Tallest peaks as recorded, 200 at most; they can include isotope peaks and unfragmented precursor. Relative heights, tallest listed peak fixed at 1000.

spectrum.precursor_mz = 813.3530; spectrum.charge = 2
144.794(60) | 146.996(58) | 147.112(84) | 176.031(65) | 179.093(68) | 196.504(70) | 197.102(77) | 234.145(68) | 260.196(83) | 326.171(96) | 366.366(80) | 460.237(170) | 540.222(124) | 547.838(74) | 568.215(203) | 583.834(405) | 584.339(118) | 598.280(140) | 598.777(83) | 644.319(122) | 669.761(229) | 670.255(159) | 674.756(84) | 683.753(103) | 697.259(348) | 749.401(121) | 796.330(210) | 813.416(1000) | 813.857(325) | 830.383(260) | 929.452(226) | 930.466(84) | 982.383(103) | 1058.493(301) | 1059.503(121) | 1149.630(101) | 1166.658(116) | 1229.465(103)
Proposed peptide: C[Pyro-carbamidomethyl]TVSHEVADC[Carbamidomethyl]SHLK
Confidence: likely, 70%
Other contenders: none found
Ion assignments:
147.112 y1
260.196 y2
540.222 a5
568.215 b5
598.280 y10^2+
598.777 y10^2+ 13C
644.319 y5
674.756 b12-H2O^2+
683.753 b12^2+
697.259 b6
796.330 b7
830.383 y7
929.452 y8
982.383 b9
1058.493 y9
1059.503 y9 13C
1229.465 b11

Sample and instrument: Sampled organism(s): Homo sapiens. Recorded for this sample: material: retinal pigment epithelium, organelle-enriched fraction; clinical group: early AMD (Minnesota Grading System stage 2). The proteins underwent trypsin digestion. Data acquired on Orbitrap Fusion Lumos.